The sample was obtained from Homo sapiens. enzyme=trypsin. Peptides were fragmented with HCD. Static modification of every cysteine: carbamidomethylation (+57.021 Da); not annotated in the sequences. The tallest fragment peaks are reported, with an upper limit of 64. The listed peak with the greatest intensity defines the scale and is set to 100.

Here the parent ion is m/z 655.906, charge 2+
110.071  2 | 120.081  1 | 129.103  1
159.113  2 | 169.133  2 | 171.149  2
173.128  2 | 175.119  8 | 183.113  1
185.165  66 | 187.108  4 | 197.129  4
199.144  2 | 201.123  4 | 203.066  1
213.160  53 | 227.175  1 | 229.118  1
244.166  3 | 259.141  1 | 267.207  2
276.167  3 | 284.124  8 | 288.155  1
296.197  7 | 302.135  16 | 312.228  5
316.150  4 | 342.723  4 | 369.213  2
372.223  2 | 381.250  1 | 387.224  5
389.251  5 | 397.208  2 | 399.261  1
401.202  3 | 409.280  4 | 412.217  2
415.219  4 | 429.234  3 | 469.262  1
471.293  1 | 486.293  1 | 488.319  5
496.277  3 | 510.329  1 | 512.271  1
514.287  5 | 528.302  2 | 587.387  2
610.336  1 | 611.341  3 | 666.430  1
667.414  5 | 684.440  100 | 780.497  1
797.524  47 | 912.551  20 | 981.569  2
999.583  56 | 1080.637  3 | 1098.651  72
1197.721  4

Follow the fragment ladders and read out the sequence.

The precursor, m/z 655.906 with charge state 2+, has neutral mass 1309.797 Da.

y ladder from the C-terminus, baseline water + proton = 19.018:
y1 175.119: +156.101 = R
y2 276.167: +101.048 = T
y3 389.251: +113.084 = L/I
y4 488.319: +99.068 = V
y5 587.387: +99.068 = V
y6 684.440: +97.053 = P
y7 797.524: +113.084 = L/I
y8 912.551: +115.027 = D
y9 999.583: +87.032 = S
y10 1098.651: +99.068 = V
y11 1197.721: +99.070 = V
Remainder from the last y ion to MH+: 113.08 = L/I

We read the b series from the N-terminus, starting from a proton (1.007):
b2 213.160: +212.153 = a gap that fits L/I + V (order open)
b3 312.228: +99.068 = V
b4 399.261: +87.033 = S
b5 514.287: +115.026 = D

For the matched peptide, LVVSDIPVVLTR, the calculated mass is 1309.797 Da. Note that the steps do not separate L from I.

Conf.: confident, 99%
Peak assignments: y(6) (684.440), y(10) (1098.651), a(2) (185.165), y(9) (999.583), b(2) (213.160), y(7) (797.524), y(8) (912.551), internal-VSD (302.135), y(1) (175.119), internal-VSD-H2O (284.124), internal-PVV (296.197), b(5) (514.287), y(4) (488.319), y(6)-NH3 (667.414), y(3) (389.251), b(3) (312.228), internal-VSDI (415.219), internal-DI-CO (201.123), internal-SDI (316.150), internal-IPVV (409.280), internal-VS (187.108), internal-PV (197.129), y(6) 2+ (342.723), y(11) (1197.721), y(10)-H2O (1080.637), y(2) (276.167), internal-VVSD (401.202), b(5)-H2O (496.277), y(5) (587.387), internal-VV (199.144), internal-VV-CO (171.149), internal-PV-CO (169.133), y(9)-H2O (981.569), y(3)-NH3 (372.223), internal-VS-CO (159.113), b(4) (399.261), y(7)-NH3 (780.497), y(4)-NH3 (471.293), y(2)-NH3 (259.141), internal-DI (229.118), y(6)-H2O (666.430), b(4)-H2O (381.250), internal-PVVLT (510.329), internal-SD (203.066), a(5) (486.293)